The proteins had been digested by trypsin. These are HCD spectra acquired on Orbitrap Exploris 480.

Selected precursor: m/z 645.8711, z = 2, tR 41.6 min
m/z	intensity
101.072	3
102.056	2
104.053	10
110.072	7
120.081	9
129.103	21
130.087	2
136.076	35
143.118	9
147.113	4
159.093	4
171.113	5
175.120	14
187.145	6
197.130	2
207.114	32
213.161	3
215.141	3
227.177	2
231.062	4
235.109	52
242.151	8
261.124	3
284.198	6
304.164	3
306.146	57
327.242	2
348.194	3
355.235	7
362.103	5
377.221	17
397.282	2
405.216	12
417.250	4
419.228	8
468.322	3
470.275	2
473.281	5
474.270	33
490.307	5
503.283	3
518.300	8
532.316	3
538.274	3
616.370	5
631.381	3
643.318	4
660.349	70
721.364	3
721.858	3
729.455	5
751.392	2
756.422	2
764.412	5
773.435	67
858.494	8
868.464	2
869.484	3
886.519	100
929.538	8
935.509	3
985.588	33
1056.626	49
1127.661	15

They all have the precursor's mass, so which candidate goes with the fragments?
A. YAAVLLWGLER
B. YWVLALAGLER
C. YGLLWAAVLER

The answer is A. Matched b and y ions per candidate: 15 for A, 5 for B and 4 for C.

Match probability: 0.99
Peak annotations: 102.056: imm. E | 136.076: imm. Y | 143.118: int. AV-CO | 159.093: imm. W | 171.113: int. AV | 175.120: y1+ | 207.114: a2+ | 213.161: int. VL | 227.177: int. LL | 235.109: b2+ | 242.151: int. AAV | 284.198: int. AVL | 304.164: y2+ | 306.146: b3+ | 355.235: int. AAVL | 377.221: a4+ | 397.282: int. AVLL | 405.216: b4+ | 417.250: y3+ | 470.275: int. LLWG | 474.270: y4+ | 490.307: a5+ | 518.300: b5+ | 631.381: b6+ | 643.318: y5-NH3+ | 660.349: y5+ | 773.435: y6+ | 869.484: y7-NH3+ | 886.519: y7+ | 985.588: y8+ | 1056.626: y9+ | 1127.661: y10+